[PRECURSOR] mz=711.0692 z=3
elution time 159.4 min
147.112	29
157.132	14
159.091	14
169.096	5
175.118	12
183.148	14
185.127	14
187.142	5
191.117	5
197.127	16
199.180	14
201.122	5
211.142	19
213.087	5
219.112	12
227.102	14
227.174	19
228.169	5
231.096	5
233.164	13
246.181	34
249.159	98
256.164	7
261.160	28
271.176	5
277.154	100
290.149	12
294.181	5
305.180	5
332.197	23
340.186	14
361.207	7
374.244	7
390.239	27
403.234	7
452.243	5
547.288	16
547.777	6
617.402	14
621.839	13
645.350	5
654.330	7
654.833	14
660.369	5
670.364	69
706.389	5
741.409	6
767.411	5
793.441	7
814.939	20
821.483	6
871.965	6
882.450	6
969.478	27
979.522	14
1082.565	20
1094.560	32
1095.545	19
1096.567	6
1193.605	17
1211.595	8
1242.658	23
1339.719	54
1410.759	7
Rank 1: LYILFAAPPEKDILWDVK [99%]
PTMs: none
Calculated monoisotopic mass: 2130.1765 Da
Precursor error: +4.3 ppm
Intensity explained: 64%
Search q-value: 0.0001
Source protein: Probable leucine--tRNA ligase, mitochondrial (Lars2, Q8VDC0)
Taxon: Mus musculus
Neutral mass: 2130.186 Da
Annotation: 147.11 is y1 +K, 246.18 is y2 +V, 361.21 is y3 +D, 547.29 is y4 +W, 660.37 is y5 +L, 1242.66 is y10, 621.84 is y10²⁺, 1339.72 is y11 +P, 670.36 is y11²⁺, 1410.76 is y12 +A, 814.94 is y14²⁺ +FA, 277.15 is b2 +LY, 390.24 is b3 +I, 228.17 is y2-H2O, 249.16 is a2, 169.10 is int. AP, 191.12 is int. FA-CO, 199.18 is int. IL-CO, 219.11 is int. FA, 227.10 is int. PE, 227.17 is int. IL, 233.16 is int. LF-CO, 261.16 is int. LF, 290.15 is int. FAA, 332.20 is int. LFA, 374.24 is int. ILF, 403.23 is int. LFAA, 159.09 is imm(W)

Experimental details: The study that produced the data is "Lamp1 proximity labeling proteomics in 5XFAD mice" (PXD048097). Sample origin: Mus musculus. Protein digestion was performed with trypsin. How were the spectra acquired? On Q Exactive, using HCD.